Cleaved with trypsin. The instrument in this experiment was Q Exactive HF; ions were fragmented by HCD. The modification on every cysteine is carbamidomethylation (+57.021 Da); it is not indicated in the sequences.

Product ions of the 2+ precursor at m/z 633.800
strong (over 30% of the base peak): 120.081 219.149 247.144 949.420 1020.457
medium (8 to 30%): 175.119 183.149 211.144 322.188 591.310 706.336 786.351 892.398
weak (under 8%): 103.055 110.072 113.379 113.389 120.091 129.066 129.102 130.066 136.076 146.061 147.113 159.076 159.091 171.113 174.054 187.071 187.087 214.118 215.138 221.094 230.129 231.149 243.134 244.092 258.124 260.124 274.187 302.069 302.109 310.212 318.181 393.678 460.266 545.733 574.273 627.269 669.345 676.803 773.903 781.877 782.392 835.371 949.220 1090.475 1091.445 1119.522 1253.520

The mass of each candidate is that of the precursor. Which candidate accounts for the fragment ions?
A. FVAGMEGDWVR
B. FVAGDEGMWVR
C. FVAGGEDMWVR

Final answer: C, FVAGGEDMWVR.

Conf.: 99%
Annotated peaks: imm(F) 120.081, int AG 129.066, int GE-CO 159.076, imm(W) 159.091, int VA 171.113, y(1)+ 175.119, int GE 187.071, a(2)+ 219.149, int GGE 244.092, b(2)+ 247.144, y(2)+ 274.187, b(3)+ 318.181, y(3)+ 460.266, y(4)+ 591.310, y(5)+ 706.336, y(6)+ 835.371, y(7)+ 892.398, y(8)+ 949.420, y(9)+ 1020.457, y(10)+ 1119.522